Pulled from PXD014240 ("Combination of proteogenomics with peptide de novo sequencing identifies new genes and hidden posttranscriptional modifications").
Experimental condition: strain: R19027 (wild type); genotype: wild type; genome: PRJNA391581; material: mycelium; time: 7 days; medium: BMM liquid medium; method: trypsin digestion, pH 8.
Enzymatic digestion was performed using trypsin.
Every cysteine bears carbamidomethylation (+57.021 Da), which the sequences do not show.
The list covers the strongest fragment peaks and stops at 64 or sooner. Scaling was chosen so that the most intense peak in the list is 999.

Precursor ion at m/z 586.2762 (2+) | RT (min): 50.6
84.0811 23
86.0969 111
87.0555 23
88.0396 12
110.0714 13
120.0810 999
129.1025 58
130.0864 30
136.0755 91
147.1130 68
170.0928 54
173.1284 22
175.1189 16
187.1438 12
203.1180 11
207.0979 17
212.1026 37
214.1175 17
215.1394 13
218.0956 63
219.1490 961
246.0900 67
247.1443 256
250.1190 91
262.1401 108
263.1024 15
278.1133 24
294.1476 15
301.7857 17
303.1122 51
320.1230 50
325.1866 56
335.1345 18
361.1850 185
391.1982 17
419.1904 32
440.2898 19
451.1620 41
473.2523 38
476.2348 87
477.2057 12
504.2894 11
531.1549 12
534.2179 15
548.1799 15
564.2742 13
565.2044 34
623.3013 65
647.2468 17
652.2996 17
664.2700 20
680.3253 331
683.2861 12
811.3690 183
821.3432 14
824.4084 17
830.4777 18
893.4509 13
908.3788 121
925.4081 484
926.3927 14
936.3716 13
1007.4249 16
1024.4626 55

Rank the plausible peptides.
FVNMGFDVDK
Reliability: 99%

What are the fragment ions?
120.0810 = imm. F, 219.1490 = a(2)+, 925.4081 = y(8)+, 680.3253 = y(6)+, 247.1443 = b(2)+, 361.1850 = b(3)+, 811.3690 = y(7)+, 908.3788 = y(8)-NH3+, 262.1401 = y(2)+, 476.2348 = y(4)+, 147.1130 = y(1)+, 246.0900 = internal NM, 623.3013 = y(5)+, 218.0956 = internal NM-CO, 129.1025 = y(1)-H2O+, 303.1122 = internal NMG, 320.1230 = internal GFD, 451.1620 = internal MGFD, 419.1904 = internal GFDV, 130.0864 = y(1)-NH3+, 87.0555 = imm. N, 84.0811 = imm. K-NH3, 214.1175 = internal VN, 1007.4249 = b(9)-H2O+, 263.1024 = internal FD, 88.0396 = imm. D

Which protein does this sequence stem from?
Ubiquitin-conjugating enzyme E2 1 (SMACR_03927, A0A8S9A346), residues 190 to 199.

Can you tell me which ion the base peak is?
m/z 120.0810 is labelled imm. F, which refers to the immonium ion of phenylalanine.

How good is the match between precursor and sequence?
The calculated m/z comes out at 586.2762, for an error of -0.1 ppm.

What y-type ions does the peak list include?
y1, y2, y4, y5, y6, y7 and y8.